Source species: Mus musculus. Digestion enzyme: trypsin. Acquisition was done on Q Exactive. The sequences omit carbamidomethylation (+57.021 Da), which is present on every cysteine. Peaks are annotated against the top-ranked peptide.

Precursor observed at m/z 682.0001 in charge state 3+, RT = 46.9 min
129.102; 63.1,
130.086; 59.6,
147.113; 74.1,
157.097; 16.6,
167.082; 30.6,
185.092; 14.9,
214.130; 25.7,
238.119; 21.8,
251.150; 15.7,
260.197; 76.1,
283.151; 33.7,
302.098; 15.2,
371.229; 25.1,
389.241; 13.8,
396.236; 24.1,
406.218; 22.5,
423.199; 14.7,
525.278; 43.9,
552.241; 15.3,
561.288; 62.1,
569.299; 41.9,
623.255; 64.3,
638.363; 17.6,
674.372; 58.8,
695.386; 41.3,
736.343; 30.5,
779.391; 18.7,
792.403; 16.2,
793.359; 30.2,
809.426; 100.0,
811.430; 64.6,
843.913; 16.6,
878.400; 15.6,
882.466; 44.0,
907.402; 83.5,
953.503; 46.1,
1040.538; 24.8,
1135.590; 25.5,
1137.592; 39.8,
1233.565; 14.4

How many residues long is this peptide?
Residue count: 19.

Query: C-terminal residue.
K, that is, lysine.

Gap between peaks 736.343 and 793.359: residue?
Gap 57.016: glycine (G), residue mass 57.021.

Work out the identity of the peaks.
- 129.102: y1-H2O
- 130.086: y1-NH3
- 147.113: y1
- 157.097: internal PS-CO
- 167.082: internal PS-H2O
- 185.092: internal PS
- 214.130: b2
- 251.150: internal HL
- 260.197: y2
- 283.151: b3-H3PO4
- 302.098: internal GDE
- 371.229: y3-H2O
- 389.241: y3
- 396.236: b4-H3PO4
- 406.218: y7²⁺
- 423.199: internal HLGD
- 525.278: b5-H3PO4
- 561.288: y5
- 569.299: y11²⁺
- 623.255: b5
- 638.363: b6-H3PO4
- 674.372: y6
- 695.386: b7-H3PO4
- 736.343: b6
- 779.391: b16-H3PO4²⁺
- 793.359: b7
- 809.426: b8-H3PO4
- 811.430: y7
- 843.913: b17-H3PO4²⁺
- 882.466: y8
- 907.402: b8
- 953.503: y9
- 1040.538: y10
- 1135.590: b12-H3PO4
- 1137.592: y11
- 1233.565: b12

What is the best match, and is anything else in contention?
- RGS[+79.9663]LELGNPSAAHLGDELK | 99%

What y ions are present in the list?
y1, y2, y3, y5, y6, y7, y8, y9, y10 and y11.

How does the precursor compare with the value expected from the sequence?
The mass error is -0.1 ppm, as the calculated m/z is 682.0002.

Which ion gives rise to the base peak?
mz=809.426; ion=b8-H3PO4; description=the first 8 residues (RGSLELGN), charge 1+ after loss of phosphoric acid